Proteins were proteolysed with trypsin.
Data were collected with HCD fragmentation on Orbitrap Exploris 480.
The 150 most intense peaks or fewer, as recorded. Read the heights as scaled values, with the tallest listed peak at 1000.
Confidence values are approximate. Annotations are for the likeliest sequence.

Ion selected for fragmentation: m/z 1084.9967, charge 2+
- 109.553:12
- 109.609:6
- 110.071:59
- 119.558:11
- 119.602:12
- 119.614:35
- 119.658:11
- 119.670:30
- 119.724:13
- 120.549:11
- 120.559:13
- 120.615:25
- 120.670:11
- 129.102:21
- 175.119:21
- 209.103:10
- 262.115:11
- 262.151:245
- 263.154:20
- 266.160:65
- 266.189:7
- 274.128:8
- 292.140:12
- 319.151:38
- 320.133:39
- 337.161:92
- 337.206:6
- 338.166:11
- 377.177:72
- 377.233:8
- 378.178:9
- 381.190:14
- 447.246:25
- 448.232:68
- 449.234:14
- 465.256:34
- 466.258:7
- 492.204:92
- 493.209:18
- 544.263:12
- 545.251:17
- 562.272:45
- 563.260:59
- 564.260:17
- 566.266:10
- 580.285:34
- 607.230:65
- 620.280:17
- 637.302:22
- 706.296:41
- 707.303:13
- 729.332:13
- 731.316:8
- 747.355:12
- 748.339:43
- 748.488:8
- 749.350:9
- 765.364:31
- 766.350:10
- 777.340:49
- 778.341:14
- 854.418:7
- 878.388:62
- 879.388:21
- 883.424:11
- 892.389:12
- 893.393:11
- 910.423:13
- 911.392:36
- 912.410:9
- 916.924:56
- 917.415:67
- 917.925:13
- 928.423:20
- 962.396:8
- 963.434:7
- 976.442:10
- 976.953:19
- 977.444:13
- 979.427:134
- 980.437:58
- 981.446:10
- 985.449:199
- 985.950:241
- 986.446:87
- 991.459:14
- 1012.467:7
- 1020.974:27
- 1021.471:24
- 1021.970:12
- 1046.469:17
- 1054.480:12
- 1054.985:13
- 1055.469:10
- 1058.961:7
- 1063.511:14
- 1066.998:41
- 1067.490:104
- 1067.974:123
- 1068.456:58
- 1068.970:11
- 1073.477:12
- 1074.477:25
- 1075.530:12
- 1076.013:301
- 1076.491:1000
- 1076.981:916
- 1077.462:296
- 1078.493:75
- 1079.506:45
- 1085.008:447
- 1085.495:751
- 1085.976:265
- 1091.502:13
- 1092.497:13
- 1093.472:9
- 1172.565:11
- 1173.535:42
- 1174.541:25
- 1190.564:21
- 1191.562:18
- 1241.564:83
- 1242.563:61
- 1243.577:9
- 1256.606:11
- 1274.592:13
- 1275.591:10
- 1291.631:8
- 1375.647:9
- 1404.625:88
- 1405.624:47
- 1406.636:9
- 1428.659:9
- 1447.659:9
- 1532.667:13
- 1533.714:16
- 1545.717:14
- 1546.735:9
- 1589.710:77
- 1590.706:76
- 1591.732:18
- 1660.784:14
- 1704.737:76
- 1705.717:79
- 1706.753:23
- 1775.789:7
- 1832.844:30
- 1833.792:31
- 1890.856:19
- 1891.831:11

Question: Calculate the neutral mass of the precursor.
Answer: 2167.979 Da, where the mass equals 2 times (m/z − 1.00728).

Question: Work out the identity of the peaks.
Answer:
y1	175.119
y2	262.151
y3	377.177
y4	492.204
y5	607.230
y6	706.296
y7	777.340
y8	878.388
y9	979.427
y10	1078.493
y11	1241.564
y12	1404.625
y13	1532.667
y14	1589.710
y15	1704.737
y16	1832.844
y16^2	916.924
y17^2	985.449
y18^2	1020.974
b3	337.161
b4	465.256
b5	580.285
b6	637.302
b7	765.364
b8	928.423
b9	1091.502
b10	1190.564
y9-NH3	962.396
y17-H2O^2	976.442
y18-NH3^2	1012.467
b3-H2O	319.151
b3-NH3	320.133
b4-H2O	447.246
b4-NH3	448.232
b5-H2O	562.272
b5-NH3	563.260
b6-NH3	620.280
b7-H2O	747.355
b7-NH3	748.339
b8-H2O	910.423
b8-NH3	911.392
b9-H2O	1073.477
b9-NH3	1074.477
b10-H2O	1172.565
b10-NH3	1173.535
b11-NH3	1274.592
b12-NH3	1375.647
b14-NH3	1545.717
b15-NH3	1660.784
b16-NH3	1775.789
prec-NH3^2	1076.491
int. AH	209.103
int. HK	266.160
int. HKD	381.190
H immonium	110.071
y2 isotope	263.154
b3 isotope	338.166
y3 isotope	378.178
b4-NH3 isotope	449.234
b4 isotope	466.258
y4 isotope	493.209
b5-NH3 isotope	564.260
y6 isotope	707.303
y7 isotope	778.341
y8 isotope	879.388
y9 isotope	980.437
y9 2nd isotope	981.446
y17^2 isotope	985.950
y17^2 2nd isotope	986.446
y18^2 isotope	1021.471
y18^2 2nd isotope	1021.970
y10 isotope	1079.506
b9 isotope	1092.497
b10-NH3 isotope	1174.541
b10 isotope	1191.562
y11 isotope	1242.563
y11 2nd isotope	1243.577
b11-NH3 isotope	1275.591
y12 isotope	1405.624
y12 2nd isotope	1406.636
y14 isotope	1590.706

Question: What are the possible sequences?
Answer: QAHKDGQYYVTTAVDDDSR [99%]

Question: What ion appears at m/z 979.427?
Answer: At m/z 979.427: y9, corresponding to the last 9 residues (TTAVDDDSR), charge 1+.

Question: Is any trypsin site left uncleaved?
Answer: The count is 1, after K4.

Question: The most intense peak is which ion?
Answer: m/z 1076.491 is labelled prec-NH3^2, which refers to the whole peptide after loss of ammonia.

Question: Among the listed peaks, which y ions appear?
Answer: y1, y2, y3, y4, y5, y6, y7, y8, y9, y10, y11, y12, y13, y14, y15, y16, y17 and y18.